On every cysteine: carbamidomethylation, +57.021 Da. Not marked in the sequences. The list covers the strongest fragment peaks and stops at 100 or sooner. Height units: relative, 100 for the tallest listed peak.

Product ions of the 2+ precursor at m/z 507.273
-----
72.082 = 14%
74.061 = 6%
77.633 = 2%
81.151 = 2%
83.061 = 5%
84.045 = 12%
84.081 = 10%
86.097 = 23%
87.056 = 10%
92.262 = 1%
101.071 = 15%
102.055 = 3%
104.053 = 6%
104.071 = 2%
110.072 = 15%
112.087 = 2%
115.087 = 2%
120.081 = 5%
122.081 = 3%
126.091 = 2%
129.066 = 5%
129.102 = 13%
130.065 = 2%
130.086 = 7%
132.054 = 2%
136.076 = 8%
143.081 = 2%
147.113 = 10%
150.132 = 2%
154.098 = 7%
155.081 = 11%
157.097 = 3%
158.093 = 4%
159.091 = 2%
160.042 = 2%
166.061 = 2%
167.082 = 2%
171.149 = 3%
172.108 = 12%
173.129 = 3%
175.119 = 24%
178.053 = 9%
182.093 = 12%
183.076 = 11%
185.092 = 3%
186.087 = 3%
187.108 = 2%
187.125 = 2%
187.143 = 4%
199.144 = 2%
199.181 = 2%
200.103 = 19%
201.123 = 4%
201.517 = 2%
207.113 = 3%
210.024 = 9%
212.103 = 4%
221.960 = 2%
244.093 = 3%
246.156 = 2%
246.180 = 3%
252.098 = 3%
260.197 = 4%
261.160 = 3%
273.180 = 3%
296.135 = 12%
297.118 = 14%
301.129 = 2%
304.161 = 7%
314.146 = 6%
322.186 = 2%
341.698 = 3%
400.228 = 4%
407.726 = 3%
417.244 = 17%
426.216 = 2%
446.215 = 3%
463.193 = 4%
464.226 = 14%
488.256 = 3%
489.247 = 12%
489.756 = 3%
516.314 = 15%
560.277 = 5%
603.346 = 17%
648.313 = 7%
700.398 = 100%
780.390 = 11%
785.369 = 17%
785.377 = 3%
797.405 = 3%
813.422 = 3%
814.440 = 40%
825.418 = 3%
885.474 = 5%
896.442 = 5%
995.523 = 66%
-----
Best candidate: QANPSVLER
Estimated confidence: firm, 99%
Mods: none
Molecular formula: C42H72N14O15
Calculated monoisotopic mass: 1012.5302 Da
Intensity explained: 53%
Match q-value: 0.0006
Measured neutral mass: 1012.531 Da
Annotation: imm V = 72.082 | imm E-H2O = 84.045 | imm L/I = 86.097 | imm N = 87.056 | a1 = 101.071 | imm E = 102.055 | imm R-NH3 = 112.087 | internal PS-CO = 157.097 | y1-NH3 = 158.093 | internal PS-H2O = 167.082 | a2 = 172.108 | y1 = 175.119 | b2-H2O = 182.093 | b2-NH3 = 183.076 | internal PS = 185.092 | internal AN = 186.087 | internal SV = 187.108 | b2 = 200.103 | internal NP = 212.103 | b3-H2O = 296.135 | b3-NH3 = 297.118 | y2 = 304.161 | b3 = 314.146 | y6-H2O²⁺ = 341.698 | y7²⁺ = 407.726 | y3 = 417.244 | y4 = 516.314 | y5 = 603.346 | y6 = 700.398 | y7 = 814.440 | y8 = 885.474

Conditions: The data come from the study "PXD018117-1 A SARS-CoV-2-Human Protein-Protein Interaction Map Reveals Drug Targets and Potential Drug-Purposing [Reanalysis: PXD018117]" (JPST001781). Enzymatic digestion was performed using trypsin. MS instrument: Q Exactive Plus.